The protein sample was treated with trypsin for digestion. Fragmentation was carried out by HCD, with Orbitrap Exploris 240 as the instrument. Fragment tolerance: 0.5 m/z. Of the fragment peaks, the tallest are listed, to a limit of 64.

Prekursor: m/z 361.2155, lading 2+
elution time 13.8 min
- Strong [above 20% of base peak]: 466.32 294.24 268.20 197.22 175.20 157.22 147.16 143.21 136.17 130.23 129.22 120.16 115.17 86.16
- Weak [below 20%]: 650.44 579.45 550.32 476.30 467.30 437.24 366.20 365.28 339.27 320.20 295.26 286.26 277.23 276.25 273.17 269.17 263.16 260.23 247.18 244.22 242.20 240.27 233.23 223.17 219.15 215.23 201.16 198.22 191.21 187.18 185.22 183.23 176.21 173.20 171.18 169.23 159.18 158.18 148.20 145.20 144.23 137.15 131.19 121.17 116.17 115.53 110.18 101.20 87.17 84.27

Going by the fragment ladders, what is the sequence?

The uncharged mass of the precursor at m/z 361.2155 (2+) is 720.416 Da.

Here is the y series, read from the C-terminus and starting from water plus a proton (19.018):
y1 147.16: +128.14 = K/Q
y2 294.24: +147.08 = F
y3 365.28: +71.04 = A
y4 466.32: +101.04 = T
y5 579.45: +113.13 = L/I
y6 650.44: +70.99 = A
MH+ exceeds the last y ion by 70.98, corresponding to A

It matches AALTAFK, which is 720.417 Da by calculation. Telling L from I or K from Q takes more than these masses.

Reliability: almost certain
Peak labels: {"imm L/I": 86.16, "a2": 115.17, "imm F": 120.16, "y1-18": 129.22, "b2": 143.21, "y1": 147.16, "y2-18": 276.25, "y2": 294.24, "b4-18": 339.27, "y3": 365.28, "y3 isotope": 366.20, "y4": 466.32, "y4 isotope": 467.30, "y5": 579.45, "y6": 650.44}